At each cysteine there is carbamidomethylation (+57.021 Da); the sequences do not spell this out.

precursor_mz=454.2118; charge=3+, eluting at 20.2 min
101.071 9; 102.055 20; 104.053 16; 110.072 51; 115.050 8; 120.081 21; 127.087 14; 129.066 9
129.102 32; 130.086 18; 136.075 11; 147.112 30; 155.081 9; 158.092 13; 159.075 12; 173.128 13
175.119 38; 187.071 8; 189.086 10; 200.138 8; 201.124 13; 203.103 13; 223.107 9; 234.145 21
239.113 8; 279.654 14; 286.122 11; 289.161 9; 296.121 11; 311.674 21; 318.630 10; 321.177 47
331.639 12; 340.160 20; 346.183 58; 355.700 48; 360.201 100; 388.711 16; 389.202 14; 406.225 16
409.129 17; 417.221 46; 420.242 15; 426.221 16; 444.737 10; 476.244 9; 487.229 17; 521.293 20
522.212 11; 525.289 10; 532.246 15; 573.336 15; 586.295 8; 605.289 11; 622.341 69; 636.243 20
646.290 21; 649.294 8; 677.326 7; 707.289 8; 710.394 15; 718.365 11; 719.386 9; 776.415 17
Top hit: TTHFVEGGDAGNR
Probability correct: 0.99
Modified residues: none
Formula: C56H85N19O21
Calculated monoisotopic mass: 1359.6167 Da
Mass error: -2.3 ppm
Explained intensity: 29%
Bond coverage: 10 of 12
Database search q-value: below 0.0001
Protein's organism: Homo sapiens
Stretches of unproven order: none
Peak labels:
imm(E)	102.055
imm(H)	110.072
imm(F)	120.081
y1-NH3	158.092
y1	175.119
b2	203.103
y2	289.161
b3	340.160
y3	346.183
y4	417.221
b4	487.229
y5	532.246
b5	586.295
y7	646.290
Looks chimeric with: MGPPVGGHR (2+), giving b3 286.122, y4 426.221, y5 525.289, y6 622.341, y8 776.415

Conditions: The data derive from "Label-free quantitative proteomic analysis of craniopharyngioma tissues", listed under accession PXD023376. The sample was sourced from Homo sapiens. Sample details: material: tumor tissue; clinical group: adamantinomatous craniopharyngioma. Proteolysis: trypsin. Fragmentation was carried out by HCD, with Q Exactive Plus as the instrument.